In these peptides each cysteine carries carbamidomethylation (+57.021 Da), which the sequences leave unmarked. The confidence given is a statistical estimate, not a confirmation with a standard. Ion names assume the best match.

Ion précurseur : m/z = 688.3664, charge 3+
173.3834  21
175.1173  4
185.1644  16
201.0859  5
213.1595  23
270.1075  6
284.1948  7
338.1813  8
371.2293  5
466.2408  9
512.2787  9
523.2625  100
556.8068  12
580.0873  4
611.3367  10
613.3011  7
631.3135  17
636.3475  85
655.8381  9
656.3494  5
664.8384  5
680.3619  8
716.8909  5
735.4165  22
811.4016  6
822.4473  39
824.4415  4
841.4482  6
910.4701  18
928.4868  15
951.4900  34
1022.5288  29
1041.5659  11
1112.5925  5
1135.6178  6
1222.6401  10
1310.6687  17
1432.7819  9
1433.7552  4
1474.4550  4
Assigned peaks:
mz,ion
175.12,y1
185.16,a2
201.09,int AE
213.16,b2
284.19,b3
338.18,y2
371.23,b4
466.24,y3
523.26,y4
611.34,int PLSLAE
613.30,b6-H2O
631.31,b6
636.35,y5
716.89,y13^2
735.42,y6
822.45,y7
841.45,b8
910.47,b9-H2O
928.49,b9
951.49,y8
1022.53,y9
1041.57,b10
1112.59,b11
1135.62,y10
1222.64,y11
1310.67,b13-H2O
1432.78,y13
Assignment: VLASMEPLSLAESVLGQYR (very high)
Modified residues: none
Elemental formula: C91H151N23O29S
Precursor error: +0.2 ppm
Bonds covered: 15 of 18
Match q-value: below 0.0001
Protein: Glucose-6-phosphate 1-dehydrogenase (zwf1, A0A0D8FXE6)
Position in protein: 256-274
Organism: Ferrimicrobium acidiphilum
Residues the ladder does not order: V1-L2, M5-E6, P7-L8

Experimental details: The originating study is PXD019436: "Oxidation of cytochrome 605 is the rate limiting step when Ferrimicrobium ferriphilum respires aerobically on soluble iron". Sample species: Ferrimicrobium acidiphilum DSM 19497. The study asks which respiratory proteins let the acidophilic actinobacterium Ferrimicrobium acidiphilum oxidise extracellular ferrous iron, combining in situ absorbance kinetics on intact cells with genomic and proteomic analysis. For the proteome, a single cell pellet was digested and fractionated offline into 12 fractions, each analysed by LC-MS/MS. Conditions of this sample: strain: DSM 19497; material: cells. Proteins were subjected to digestion with trypsin. Instrument used: Orbitrap Fusion. Fragmentation used: HCD.